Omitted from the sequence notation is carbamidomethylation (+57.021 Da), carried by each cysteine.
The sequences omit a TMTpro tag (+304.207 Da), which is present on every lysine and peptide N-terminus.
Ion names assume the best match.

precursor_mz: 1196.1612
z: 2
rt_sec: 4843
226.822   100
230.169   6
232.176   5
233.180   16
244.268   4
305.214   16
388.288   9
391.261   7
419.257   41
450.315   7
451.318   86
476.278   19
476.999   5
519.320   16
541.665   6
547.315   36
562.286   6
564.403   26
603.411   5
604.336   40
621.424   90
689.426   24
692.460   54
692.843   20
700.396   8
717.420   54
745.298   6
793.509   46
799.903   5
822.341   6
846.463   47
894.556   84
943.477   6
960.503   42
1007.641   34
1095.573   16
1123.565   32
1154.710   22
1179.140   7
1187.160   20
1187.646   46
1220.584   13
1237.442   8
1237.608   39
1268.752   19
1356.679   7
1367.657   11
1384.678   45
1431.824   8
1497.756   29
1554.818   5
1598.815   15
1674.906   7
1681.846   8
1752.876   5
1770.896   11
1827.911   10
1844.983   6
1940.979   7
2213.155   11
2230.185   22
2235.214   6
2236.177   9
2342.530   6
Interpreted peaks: 451.32 y1 +K, 564.40 y2 +L, 621.42 y3 +G, 692.46 y4 +A, 793.51 y5 +T, 894.56 y6 +T, 1007.64 y7 +I, 1154.71 y8 +F, 1268.75 y9 +N, 1431.82 y10 +Y, 1674.91 y12 +EN, 419.26 b1 +N, 476.28 b2 +G, 547.32 b3 +A, 604.34 b4 +G, 717.42 b5 +I, 846.46 b6 +E, 960.50 b7 +N, 1123.57 b8 +Y, 1237.61 b9 +N, 1384.68 b10 +F, 1497.76 b11 +I, 1598.82 b12 +T, 1770.90 b14 +TA, 1827.91 b15 +G, 603.41 y3-H2O, 700.40 b5-NH3, 943.48 b7-NH3, 1220.58 b9-NH3, 1367.66 b10-NH3, 1681.85 b13-H2O, 1752.88 b14-H2O, 391.26 a1, 519.32 a3, 689.43 a5, 1095.57 a8, 1356.68 a10, 1187.16 parent-H2O++, 1187.65 parent-NH3++, 305.21 cleaved tag
Suggested sequence: NGAGIENYNFITTAGLK, probability 0.99
Mods: only the fixed ones
Molecular formula: C95[13C]14H173N23[15N]4O32
Theoretical neutral mass: 2390.3091 Da
Error: -0.5 ppm
Share of listed intensity explained: 80%
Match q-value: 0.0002
Residues the ladder does not order: none

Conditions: Protease: trypsin. Instrument = Orbitrap Fusion Lumos.